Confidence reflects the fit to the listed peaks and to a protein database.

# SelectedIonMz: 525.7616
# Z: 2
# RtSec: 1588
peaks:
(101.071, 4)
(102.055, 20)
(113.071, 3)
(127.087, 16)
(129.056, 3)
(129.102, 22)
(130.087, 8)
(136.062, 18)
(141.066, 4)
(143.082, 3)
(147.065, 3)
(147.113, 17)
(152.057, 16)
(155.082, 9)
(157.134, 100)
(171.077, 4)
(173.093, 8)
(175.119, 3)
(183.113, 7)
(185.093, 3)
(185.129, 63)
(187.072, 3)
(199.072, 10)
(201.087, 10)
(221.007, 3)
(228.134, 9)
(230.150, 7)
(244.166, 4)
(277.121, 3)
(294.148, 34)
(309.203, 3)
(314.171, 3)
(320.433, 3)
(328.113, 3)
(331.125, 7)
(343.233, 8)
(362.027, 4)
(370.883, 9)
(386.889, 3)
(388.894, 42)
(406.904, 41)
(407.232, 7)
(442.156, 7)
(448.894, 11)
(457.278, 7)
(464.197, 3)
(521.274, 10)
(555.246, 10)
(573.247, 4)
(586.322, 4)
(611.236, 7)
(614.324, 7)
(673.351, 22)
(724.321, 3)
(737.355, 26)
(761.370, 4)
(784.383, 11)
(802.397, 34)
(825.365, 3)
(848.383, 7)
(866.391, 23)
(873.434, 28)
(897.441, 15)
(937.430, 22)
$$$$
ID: LAESENLM[Oxidation]K (very strong, 99%)
Chemical formula: C43H75N11O17S
Bonds covered: 7 of 8
Neutral mass: 1049.509 Da
Explained peaks: 157.134 -> a2, 185.129 -> b2, 802.397 -> y7-CH4SO, 294.148 -> y2, 873.434 -> y8-CH4SO, 737.355 -> y6, 866.391 -> y7, 673.351 -> y6-CH4SO, 129.102 -> y1-H2O, 937.430 -> y8, 102.055 -> immonium E, 147.113 -> y1, 521.274 -> y4, 130.087 -> y1-NH3, 343.233 -> y3-CH4SO, 230.150 -> y2-CH4SO, 457.278 -> y4-CH4SO, 407.232 -> y3, 331.125 -> int SEN, 848.383 -> y7-H2O, 586.322 -> y5-CH4SO, 314.171 -> b3, 277.121 -> y2-NH3

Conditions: The analysed material came from Drosophila melanogaster. Digestion protease: trypsin. Fragmentation: HCD; instrument: Q Exactive.